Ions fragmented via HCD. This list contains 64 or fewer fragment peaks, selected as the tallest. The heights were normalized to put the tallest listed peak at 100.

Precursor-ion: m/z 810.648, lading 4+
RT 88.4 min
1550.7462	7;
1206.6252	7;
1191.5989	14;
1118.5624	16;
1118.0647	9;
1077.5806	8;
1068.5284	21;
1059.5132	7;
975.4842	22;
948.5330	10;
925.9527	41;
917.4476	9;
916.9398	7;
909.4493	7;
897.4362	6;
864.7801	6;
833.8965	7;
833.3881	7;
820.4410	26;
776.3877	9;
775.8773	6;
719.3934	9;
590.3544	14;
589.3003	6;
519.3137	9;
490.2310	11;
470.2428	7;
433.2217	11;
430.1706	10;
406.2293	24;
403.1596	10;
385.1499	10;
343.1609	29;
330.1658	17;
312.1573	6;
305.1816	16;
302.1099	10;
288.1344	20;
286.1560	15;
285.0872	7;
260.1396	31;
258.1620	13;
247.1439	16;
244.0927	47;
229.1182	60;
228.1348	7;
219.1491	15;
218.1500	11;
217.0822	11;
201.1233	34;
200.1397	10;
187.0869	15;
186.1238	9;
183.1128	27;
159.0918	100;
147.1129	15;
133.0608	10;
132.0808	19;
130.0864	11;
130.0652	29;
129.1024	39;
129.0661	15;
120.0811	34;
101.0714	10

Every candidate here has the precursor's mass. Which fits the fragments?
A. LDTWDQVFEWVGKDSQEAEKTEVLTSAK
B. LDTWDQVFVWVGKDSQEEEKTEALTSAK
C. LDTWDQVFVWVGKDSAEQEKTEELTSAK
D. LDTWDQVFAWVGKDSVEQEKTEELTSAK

Choice B, LDTWDQVFVWVGKDSQEEEKTEALTSAK. Matching the b and y ions to the spectrum gives 9 for A, 22 for B, 16 for C and 9 for D.

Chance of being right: 0.99
Annotation: 147.1129 is y1; 218.1500 is y2; 305.1816 is y3; 406.2293 is y4; 519.3137 is y5; 590.3544 is y6; 719.3934 is y7; 820.4410 is y8; 948.5330 is y9; 1077.5806 is y10; 1206.6252 is y11; 1550.7462 is y14; 775.8773 is y14 2+; 833.3881 is y15 2+; 897.4362 is y16 2+; 925.9527 is y17 2+; 975.4842 is y18 2+; 1068.5284 is y19 2+; 1118.0647 is y20 2+; 1191.5989 is y21 2+; 229.1182 is b2; 330.1658 is b3; 129.1024 is y1-H2O; 130.0864 is y1-NH3; 200.1397 is y2-H2O; 916.9398 is y17-H2O 2+; 917.4476 is y17-NH3 2+; 1059.5132 is y19-H2O 2+; 312.1573 is b3-H2O; 201.1233 is a2; 186.1238 is internal GK; 217.0822 is internal DT; 219.1491 is internal VF-CO; 228.1348 is internal QV; 244.0927 is internal DQ; 247.1439 is internal VF; 258.1620 is internal VW-CO; 260.1396 is internal TW-CO; 286.1560 is internal VW; 288.1344 is internal TW; 343.1609 is internal DQV; 385.1499 is internal DTW-H2O; 403.1596 is internal DTW; 430.1706 is internal WDQ; 433.2217 is internal FVW; 490.2310 is internal DQVF; 101.0714 is imm(Q); 120.0811 is imm(F); 159.0918 is imm(W); 833.8965 is y15 2+ isotope; 1118.5624 is y20 2+ isotope